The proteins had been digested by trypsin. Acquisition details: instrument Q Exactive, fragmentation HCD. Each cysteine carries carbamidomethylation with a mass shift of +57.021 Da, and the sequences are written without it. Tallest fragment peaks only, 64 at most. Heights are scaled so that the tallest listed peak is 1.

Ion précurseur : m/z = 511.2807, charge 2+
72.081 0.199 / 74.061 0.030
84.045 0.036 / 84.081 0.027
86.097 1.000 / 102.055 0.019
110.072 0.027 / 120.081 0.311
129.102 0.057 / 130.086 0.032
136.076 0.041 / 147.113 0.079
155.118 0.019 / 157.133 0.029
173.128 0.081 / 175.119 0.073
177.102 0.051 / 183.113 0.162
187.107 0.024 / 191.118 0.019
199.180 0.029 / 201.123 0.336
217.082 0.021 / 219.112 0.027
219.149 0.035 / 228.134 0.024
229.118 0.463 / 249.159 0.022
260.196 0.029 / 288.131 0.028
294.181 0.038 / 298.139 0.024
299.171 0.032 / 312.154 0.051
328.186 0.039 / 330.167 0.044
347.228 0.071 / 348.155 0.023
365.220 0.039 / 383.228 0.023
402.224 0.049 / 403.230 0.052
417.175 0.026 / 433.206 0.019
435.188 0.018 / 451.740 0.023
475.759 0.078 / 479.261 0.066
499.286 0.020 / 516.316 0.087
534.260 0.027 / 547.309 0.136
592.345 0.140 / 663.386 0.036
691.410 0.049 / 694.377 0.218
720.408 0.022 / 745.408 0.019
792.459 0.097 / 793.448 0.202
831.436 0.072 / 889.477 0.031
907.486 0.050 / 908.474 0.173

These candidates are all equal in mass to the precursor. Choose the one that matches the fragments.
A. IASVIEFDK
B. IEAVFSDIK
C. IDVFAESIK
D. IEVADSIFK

C
b and y ions with a match: 2 for A, 3 for B, 9 for C and 3 for D.

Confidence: near certain, 99%
Annotation:
72.081: immonium V
84.045: immonium E-H2O
84.081: immonium K-NH3
86.097: immonium L/I
102.055: immonium E
120.081: immonium F
129.102: y(1)-H2O
130.086: y(1)-NH3
147.113: y(1)
191.118: internal FA-CO
201.123: a(2)
217.082: internal ES
219.112: internal FA
229.118: b(2)
260.196: y(2)
328.186: b(3)
347.228: y(3)
348.155: internal FAE
433.206: internal DVFA
435.188: internal FAES
547.309: y(5)
694.377: y(6)
793.448: y(7)
908.474: y(8)
Further peaks fit a co-eluting peptide: LDTVINAFK (2+, m/z 510.79): y(2) 294.181, b(3) 330.167, y(3) 365.220, y(4) 479.261, y(5) 592.345, y(6) 691.410, y(7) 792.459, y(8) 907.486